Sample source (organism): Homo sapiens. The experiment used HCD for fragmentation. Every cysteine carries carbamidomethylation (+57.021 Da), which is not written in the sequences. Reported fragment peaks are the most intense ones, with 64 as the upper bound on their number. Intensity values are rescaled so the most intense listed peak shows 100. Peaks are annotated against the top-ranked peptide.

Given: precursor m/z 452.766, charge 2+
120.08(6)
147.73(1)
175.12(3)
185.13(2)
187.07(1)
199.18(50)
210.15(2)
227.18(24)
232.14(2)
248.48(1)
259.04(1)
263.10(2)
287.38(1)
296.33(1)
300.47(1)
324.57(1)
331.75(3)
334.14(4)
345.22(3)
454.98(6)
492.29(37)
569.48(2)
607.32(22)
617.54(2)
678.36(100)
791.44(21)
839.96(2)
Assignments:
- y1, 175.12
- y2, 232.14
- y3, 345.22
- y4, 492.29
- y5, 607.32
- y6, 678.36
- y7, 791.44
- b2, 227.18
- a2, 199.18
- int. LA, 185.13
- int. AD, 187.07
- int. DF, 263.10
- int. ADF, 334.14
- imm(F), 120.08
Proposed peptide: LLADFLGR
Match probability: 0.99
Runners-up: none
Calculated mass: 903.5178 Da
Intensity explained: 92%
Backbone bonds with an ion: 7 of 7
Source protein: Transcription factor Gibbin (AHDC1, Q5TGY3)
Protein positions: 1487-1494
Organism: Homo sapiens
Neutral mass: 903.517 Da
Order not fixed by the main ion series: none